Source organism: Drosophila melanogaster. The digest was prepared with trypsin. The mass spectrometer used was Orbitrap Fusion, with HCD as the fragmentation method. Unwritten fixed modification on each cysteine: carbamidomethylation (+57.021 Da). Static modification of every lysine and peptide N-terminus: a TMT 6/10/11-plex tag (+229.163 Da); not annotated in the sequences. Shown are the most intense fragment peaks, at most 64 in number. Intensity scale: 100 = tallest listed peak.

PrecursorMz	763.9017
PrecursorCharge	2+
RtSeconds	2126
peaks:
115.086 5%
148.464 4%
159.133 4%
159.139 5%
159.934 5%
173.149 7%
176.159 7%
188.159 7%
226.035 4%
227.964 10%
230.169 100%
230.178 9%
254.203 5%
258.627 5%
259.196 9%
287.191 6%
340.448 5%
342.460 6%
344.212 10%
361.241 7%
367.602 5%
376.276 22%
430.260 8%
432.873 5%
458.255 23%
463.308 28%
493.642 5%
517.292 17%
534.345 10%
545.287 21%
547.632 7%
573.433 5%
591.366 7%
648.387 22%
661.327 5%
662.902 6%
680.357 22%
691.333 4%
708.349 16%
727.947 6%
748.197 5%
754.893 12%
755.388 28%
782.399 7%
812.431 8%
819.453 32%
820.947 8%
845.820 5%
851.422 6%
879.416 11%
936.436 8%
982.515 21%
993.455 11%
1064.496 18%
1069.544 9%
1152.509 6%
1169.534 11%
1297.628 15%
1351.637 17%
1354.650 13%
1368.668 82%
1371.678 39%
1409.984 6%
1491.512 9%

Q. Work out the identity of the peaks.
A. 376.276: y1, 463.308: y2, 534.345: y3, 591.366: y4, 648.387: y5, 819.453: y7, 982.515: y8, 1069.544: y9, 287.191: b1, 344.212: b2, 458.255: b3, 545.287: b4, 708.349: b5, 879.416: b7, 936.436: b8, 993.455: b9, 1064.496: b10, 259.196: a1, 430.260: a3, 517.292: a4, 680.357: a5, 851.422: a7, 754.893: prec-H2O++, 755.388: prec-NH3++, 230.169: intact tag

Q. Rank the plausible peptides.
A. GGNSYGNGGASK [high]

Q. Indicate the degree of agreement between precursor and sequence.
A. The theoretical value, m/z 763.9018, yields a relative error of -0.1 ppm.

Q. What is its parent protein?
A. RNA-binding protein cabeza (caz, Q27294), residues 74 to 85.

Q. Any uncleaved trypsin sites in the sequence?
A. None were missed.